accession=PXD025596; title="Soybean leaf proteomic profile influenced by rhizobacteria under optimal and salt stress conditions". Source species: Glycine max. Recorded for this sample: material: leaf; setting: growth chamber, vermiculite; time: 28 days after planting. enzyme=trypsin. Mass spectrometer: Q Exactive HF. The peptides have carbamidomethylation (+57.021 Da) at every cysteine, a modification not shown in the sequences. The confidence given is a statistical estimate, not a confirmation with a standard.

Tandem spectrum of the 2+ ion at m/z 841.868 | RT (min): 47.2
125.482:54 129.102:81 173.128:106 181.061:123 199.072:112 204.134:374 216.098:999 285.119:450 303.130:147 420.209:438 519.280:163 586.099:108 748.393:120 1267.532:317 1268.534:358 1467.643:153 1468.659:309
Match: SQSLDSSDDTQVSEGK
Estimated confidence: very likely
Other contenders: none close
Mods: none
Molecular formula: C65H107N19O33
Matched intensity: 84%
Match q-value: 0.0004
Protein: RCK N-terminal domain-containing protein (LOC100791174, K7L085)
Protein positions: 1188-1203
Residues the ladder does not order: S1-Q2, D5-D9, T10-Q11, S13-E14, G15-K16
Explained peaks: 216.098 = b2+; 285.119 = b3-H2O+; 420.209 = y4+; 204.134 = y2+; 1268.534 = y12+ iso1; 1267.532 = y12+; 519.280 = y5+; 1467.643 = y14+; 303.130 = b3+; 748.393 = y7+; 199.072 = b2-NH3+; 129.102 = y1-H2O+